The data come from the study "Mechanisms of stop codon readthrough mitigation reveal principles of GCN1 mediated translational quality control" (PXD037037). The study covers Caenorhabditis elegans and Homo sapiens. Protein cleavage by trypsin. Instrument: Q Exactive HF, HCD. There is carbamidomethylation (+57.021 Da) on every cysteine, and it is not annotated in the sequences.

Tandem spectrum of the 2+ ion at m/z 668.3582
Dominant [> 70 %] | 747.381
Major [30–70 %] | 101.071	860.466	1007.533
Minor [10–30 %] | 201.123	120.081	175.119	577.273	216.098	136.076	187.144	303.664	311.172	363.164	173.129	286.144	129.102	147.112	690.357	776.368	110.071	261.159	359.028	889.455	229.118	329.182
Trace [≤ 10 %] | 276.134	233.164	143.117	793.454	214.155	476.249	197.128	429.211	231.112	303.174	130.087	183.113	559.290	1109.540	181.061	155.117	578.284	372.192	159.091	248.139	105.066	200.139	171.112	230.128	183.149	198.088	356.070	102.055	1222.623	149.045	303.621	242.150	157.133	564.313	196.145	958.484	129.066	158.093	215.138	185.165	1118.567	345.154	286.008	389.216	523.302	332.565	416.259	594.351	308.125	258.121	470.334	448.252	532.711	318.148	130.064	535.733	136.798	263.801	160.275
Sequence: ISQFLGICIQ[Deamidated]R (moderate)
Matched peaks: 101.071 immonium Q; 120.081 immonium F; 143.117 internal LG-CO; 158.093 y1-NH3; 171.112 internal LG; 173.129 a2; 175.119 y1; 183.113 b2-H2O; 198.088 internal SQ-H2O; 201.123 b2; 216.098 internal SQ; 233.164 internal FL-CO; 248.139 internal QF-CO; 261.159 internal FL; 276.134 internal QF; 311.172 b3-H2O; 329.182 b3; 345.154 internal SQF-H2O; 363.164 internal SQF; 389.216 internal QFL; 448.252 a4; 476.249 b4; 577.273 y4; 690.357 y5; 747.381 y6; 860.466 y7; 1007.533 y8; 1118.567 y9-NH3; 1222.623 y10